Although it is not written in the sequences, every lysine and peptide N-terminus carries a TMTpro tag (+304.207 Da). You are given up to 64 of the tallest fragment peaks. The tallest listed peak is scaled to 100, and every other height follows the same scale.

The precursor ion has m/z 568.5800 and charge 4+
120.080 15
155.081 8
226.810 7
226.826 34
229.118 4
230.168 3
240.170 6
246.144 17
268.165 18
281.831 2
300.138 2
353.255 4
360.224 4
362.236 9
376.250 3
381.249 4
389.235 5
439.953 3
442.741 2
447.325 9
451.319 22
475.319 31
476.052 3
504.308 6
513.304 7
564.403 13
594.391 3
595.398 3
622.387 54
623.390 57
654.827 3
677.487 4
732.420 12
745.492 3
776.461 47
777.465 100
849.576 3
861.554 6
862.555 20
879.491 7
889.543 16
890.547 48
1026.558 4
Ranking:
#1 AQLDFFQNGPATLLK (very high, 99%)
Mods: only the fixed ones
Theoretical neutral mass: 2270.2920 Da
Mass error: -0.5 ppm
Share of listed intensity explained: 14%
Cleavages seen: 9 of 14
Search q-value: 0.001
From protein: Lipoprotein (Bd1261, Q6MNJ2)
Neutral mass: 2270.291 Da
Annotated peaks: 451.319 [y1], 564.403 [y2], 677.487 [y3], 849.576 [y5], 376.250 [b1], 504.308 [b2], 732.420 [b4], 879.491 [b5], 1026.558 [b6], 120.080 [Imm-F]

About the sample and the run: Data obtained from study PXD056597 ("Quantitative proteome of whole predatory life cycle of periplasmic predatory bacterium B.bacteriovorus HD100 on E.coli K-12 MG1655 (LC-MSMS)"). Species: Bdellovibrio bacteriovorus HD100. The peptides result from digestion with trypsin. The measurements were made on Orbitrap Fusion Lumos.